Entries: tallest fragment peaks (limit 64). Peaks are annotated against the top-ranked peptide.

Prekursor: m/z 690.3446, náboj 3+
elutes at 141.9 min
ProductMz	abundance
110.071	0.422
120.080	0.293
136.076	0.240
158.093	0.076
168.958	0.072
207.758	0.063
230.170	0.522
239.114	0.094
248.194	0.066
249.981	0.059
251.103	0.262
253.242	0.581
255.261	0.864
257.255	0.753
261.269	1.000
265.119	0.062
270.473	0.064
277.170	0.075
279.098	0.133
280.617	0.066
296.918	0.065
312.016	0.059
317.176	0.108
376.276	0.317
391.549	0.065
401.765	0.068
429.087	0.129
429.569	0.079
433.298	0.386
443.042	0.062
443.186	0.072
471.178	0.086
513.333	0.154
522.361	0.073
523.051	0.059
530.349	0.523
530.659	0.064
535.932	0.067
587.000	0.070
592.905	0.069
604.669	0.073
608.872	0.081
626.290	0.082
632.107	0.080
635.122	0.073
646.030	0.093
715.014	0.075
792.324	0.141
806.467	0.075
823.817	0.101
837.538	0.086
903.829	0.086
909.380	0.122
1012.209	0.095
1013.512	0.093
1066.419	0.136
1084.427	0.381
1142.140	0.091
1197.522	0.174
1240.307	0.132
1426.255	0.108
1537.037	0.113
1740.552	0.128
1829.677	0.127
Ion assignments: {"376.276": "y(1)", "433.298": "y(2)", "530.349": "y(3)", "279.098": "b(2)", "792.324": "b(7)", "1197.522": "b(10)", "1066.419": "b(9)-H2O", "251.103": "a(2)", "110.071": "imm. H", "120.080": "imm. F", "136.076": "imm. Y", "230.170": "whole tag"}
Ranked matches: {"DYFGAHTYELLDNPGK(+229.16)": "90%"}
Modifications: a TMT 6/10/11-plex tag on K16
Chemical formula: C92[13C]4H138N21[15N]O29
Calculated mass: 2068.0105 Da
Mass error: +0.7 ppm
Intensity explained: 32%
Source protein: 6-phosphogluconate dehydrogenase, decarboxylating (MGAL_10B021916, A0A8B6H4C2)
Residues: 494-509
Organism: Mytilus galloprovincialis
Residues whose order the peaks leave open: D1-Y2, F3-T7, Y8-L10, L11-N13

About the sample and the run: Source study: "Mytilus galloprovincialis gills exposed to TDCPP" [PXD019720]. Sample from Mytilus galloprovincialis. Recorded for this sample: run type: fraction series; material: gills; mixed conditions: control, solvent control (acetone) and TDCPP 10 µg/L at 7 and 28 days; extract: high pH reversed-phase peptide fraction; fraction: fraction 5. Proteins were proteolysed with trypsin. Instrument = LTQ Orbitrap Elite.